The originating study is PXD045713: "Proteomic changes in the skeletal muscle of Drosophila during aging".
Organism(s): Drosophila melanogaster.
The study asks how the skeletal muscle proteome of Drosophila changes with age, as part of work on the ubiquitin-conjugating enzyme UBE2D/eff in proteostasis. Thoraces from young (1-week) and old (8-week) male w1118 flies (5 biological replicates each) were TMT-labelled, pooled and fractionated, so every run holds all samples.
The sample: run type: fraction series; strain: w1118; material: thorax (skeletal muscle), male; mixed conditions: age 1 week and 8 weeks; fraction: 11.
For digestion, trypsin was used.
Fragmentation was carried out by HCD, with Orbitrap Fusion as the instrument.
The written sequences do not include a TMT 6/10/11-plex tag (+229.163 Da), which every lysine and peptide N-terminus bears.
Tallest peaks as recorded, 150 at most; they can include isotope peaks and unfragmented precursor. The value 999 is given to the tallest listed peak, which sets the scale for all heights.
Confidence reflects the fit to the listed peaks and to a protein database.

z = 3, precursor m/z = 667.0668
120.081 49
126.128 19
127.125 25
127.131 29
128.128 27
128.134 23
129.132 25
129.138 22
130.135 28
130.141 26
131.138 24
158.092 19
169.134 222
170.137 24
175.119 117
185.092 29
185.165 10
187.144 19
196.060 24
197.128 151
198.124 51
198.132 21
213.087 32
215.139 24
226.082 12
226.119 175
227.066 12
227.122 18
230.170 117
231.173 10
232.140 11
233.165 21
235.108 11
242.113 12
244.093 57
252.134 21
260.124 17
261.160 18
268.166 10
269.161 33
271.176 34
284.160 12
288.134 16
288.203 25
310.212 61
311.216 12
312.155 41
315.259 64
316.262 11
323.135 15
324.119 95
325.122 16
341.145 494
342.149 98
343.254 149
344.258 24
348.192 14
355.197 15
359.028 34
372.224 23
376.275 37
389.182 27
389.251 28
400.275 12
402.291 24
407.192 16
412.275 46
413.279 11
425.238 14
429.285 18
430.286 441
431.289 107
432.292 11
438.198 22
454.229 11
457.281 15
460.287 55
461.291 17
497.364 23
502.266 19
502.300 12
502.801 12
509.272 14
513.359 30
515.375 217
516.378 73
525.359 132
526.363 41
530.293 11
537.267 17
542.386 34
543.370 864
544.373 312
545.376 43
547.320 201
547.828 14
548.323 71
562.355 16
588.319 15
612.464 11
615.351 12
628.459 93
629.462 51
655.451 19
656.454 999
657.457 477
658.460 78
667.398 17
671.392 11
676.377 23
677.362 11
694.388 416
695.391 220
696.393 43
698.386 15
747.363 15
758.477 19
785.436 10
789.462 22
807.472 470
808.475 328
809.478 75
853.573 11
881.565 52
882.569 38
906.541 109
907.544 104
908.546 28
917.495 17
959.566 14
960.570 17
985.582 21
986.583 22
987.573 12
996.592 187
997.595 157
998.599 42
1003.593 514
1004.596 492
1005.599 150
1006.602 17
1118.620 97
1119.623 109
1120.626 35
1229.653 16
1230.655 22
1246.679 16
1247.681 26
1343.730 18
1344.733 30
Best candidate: ISIIPQDPVLFSATIR
Confidence in the match: 99%
Close rivals: none found
Mods: only the fixed ones | Molecular formula: C90[13C]4H156N21[15N]O25 | Monoisotopic mass: 1998.1717 Da | Precursor error: +3.5 ppm | Cleavages seen: 15 of 15 | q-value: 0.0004 | Precursor neutral mass: 1998.179 Da | Order taken from the database: none
Assigned peaks: 120.08 -> imm(F), 126.13 -> reporter, 127.13 -> reporter, 127.13 -> reporter, 128.13 -> reporter, 128.13 -> reporter, 129.13 -> reporter, 129.14 -> reporter, 130.14 -> reporter, 130.14 -> reporter, 131.14 -> reporter, 158.09 -> y1-NH3+, 169.13 -> int PV-CO, 170.14 -> int PV-CO iso1, 175.12 -> y1+, 185.09 -> int DP-CO, 187.14 -> int TI-CO, 197.13 -> int PV, 198.12 -> int PQ-CO, 198.13 -> int PV iso1, 213.09 -> int DP, 215.14 -> int TI, 226.12 -> int PQ, 227.12 -> int PQ iso1, 230.17 -> tag ion, 231.17 -> tag ion iso1, 233.17 -> int LF-CO, 235.11 -> int FS, 242.11 -> int SAT-H2O, 244.09 -> int QD, 260.12 -> int SAT, 261.16 -> int LF, 271.18 -> y2-NH3+, 288.20 -> y2+, 310.21 -> int PVL, 311.22 -> int PVL iso1, 312.16 -> int DPV, 315.26 -> a1+, 316.26 -> a1+ iso1, 341.15 -> int PQD, 342.15 -> int PQD iso1, 343.25 -> b1+, 344.26 -> b1+ iso1, 348.19 -> int LFS, 372.22 -> y3-NH3+, 389.25 -> y3+, 402.29 -> a2+, 407.19 -> int FSAT, 412.28 -> b2-H2O+, 413.28 -> b2-H2O+ iso1, 425.24 -> int DPVL, 430.29 -> b2+, 431.29 -> b2+ iso1, 432.29 -> b2+ iso2, 438.20 -> int PQDP, 454.23 -> int IPQD, 457.28 -> int PVLF, 460.29 -> y4+, 461.29 -> y4+ iso1, 502.30 -> y9++, 502.80 -> y9++ iso1, 515.38 -> a3+, 516.38 -> a3+ iso1, 525.36 -> b3-H2O+, 526.36 -> b3-H2O+ iso1, 530.29 -> y5-NH3+, 537.27 -> int PQDPV, 543.37 -> b3+, 544.37 -> b3+ iso1, 545.38 -> b3+ iso2, 547.32 -> y5+, 548.32 -> y5+ iso1, 615.35 -> int PVLFSA, 628.46 -> a4+, 629.46 -> a4+ iso1, 656.45 -> b4+, 657.46 -> b4+ iso1, 658.46 -> b4+ iso2, 676.38 -> y6-H2O+, 677.36 -> y6-NH3+, 694.39 -> y6+, 695.39 -> y6+ iso1, 696.39 -> y6+ iso2, 789.46 -> y7-H2O+, 807.47 -> y7+, 808.48 -> y7+ iso1, 809.48 -> y7+ iso2, 853.57 -> a6+, 881.57 -> b6+, 882.57 -> b6+ iso1, 906.54 -> y8+, 907.54 -> y8+ iso1, 908.55 -> y8+ iso2, 985.58 -> y9-H2O+, 986.58 -> y9-H2O+ iso1, 996.59 -> b7+, 997.60 -> b7+ iso1, 998.60 -> b7+ iso2, 1003.59 -> y9+, 1004.60 -> y9+ iso1, 1005.60 -> y9+ iso2, 1006.60 -> y9+ iso3, 1118.62 -> y10+, 1119.62 -> y10+ iso1, 1120.63 -> y10+ iso2, 1229.65 -> y11-NH3+, 1230.66 -> y11-NH3+ iso1, 1246.68 -> y11+, 1343.73 -> y12+, 1344.73 -> y12+ iso1